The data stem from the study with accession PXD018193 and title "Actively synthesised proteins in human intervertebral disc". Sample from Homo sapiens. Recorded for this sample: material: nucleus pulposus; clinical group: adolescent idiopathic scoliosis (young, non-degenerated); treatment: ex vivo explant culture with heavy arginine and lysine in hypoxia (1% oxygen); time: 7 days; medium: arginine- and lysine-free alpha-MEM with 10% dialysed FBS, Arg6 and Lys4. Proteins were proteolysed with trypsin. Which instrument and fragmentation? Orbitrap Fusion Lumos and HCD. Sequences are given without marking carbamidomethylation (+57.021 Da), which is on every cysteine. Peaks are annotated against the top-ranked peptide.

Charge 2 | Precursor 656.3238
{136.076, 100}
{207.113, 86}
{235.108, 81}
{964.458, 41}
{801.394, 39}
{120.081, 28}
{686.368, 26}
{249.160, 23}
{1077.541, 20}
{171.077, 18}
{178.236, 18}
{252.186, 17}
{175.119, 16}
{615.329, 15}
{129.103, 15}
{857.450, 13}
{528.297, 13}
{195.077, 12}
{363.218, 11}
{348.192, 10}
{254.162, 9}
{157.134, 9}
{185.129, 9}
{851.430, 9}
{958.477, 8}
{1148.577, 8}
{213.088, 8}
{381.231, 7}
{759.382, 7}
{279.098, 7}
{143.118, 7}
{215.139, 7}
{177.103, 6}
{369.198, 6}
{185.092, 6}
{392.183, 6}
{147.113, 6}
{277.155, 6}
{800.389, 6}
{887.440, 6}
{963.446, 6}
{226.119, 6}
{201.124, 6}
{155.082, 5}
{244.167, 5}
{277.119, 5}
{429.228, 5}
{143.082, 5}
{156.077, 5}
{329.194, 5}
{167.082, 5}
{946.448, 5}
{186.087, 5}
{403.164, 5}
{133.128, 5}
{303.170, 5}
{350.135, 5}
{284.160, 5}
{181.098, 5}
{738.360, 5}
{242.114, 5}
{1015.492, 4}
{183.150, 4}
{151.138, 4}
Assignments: 151.138 is y1 | 252.186 is y2 | 381.231 is y3 | 528.297 is y4 | 615.329 is y5 | 686.368 is y6 | 801.394 is y7 | 964.458 is y8 | 1077.541 is y9 | 1148.577 is y10 | 235.108 is b2 | 348.192 is b3 | 133.128 is y1-H2O | 363.218 is y3-H2O | 946.448 is y8-H2O | 207.113 is a2 | 157.134 is AL-CO internal | 185.129 is AL internal | 249.160 is LY-CO internal | 277.119 is FE internal | 277.155 is LY internal | 279.098 is YD internal | 350.135 is YDA internal | 392.183 is LYD internal | 120.081 is imm(F) | 136.076 is imm(Y)
Best hit: YALYDASFETK(+4)
Match probability: 99%
PTMs: a SILAC label on K11
Calculated monoisotopic mass: 1310.6332 Da
Mass error: -0.1 ppm
Protein: Destrin (DSTN, P60981)
Location: 82-92